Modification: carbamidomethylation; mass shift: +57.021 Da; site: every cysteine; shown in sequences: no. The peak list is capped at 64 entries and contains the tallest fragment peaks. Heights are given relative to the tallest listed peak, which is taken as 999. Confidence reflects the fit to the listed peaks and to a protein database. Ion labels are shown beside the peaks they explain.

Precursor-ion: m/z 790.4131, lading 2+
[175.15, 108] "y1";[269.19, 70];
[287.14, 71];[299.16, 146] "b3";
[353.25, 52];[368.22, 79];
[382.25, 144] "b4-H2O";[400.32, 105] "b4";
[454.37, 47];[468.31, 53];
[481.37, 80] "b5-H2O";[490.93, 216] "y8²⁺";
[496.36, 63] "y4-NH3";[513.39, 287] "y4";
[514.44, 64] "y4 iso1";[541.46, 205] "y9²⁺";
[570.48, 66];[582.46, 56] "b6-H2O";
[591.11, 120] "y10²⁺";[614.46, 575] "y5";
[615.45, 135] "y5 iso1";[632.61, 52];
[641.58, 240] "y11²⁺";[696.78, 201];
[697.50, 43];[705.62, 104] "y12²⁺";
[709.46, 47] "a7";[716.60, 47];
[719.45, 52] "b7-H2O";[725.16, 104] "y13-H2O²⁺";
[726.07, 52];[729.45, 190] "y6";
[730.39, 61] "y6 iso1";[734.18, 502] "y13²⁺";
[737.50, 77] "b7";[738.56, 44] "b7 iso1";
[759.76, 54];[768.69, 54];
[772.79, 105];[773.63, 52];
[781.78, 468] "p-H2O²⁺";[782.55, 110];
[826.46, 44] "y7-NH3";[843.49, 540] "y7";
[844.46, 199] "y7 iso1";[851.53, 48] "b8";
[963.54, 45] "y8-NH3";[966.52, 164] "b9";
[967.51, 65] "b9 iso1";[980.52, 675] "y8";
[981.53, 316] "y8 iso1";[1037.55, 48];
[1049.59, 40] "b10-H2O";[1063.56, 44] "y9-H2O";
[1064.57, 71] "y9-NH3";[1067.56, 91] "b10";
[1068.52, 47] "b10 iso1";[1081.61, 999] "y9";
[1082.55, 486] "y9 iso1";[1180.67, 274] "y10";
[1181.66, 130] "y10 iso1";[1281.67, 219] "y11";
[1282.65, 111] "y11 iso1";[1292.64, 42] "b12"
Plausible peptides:
1) IGQTVTHNDTPQIR - 0.99
Molecular formula: C66H110N22O23
Calculated monoisotopic mass: 1578.8114 Da
Mass error: +0.1 ppm
Share of listed intensity explained: 88%
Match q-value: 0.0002
Neutral mass: 1578.812 Da

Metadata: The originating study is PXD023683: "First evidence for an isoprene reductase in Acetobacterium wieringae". Recorded for this sample: organism: enrichment culture (Acetobacterium wieringae and Comamonas sp.); material: cells; medium: H2/bicarbonate minimal medium; treatment: isoprene; time: 10 days. Protease used: trypsin. The measurements used Orbitrap Fusion Lumos as the mass spectrometer and HCD for fragmentation. Fragment tolerance: 0.5 m/z.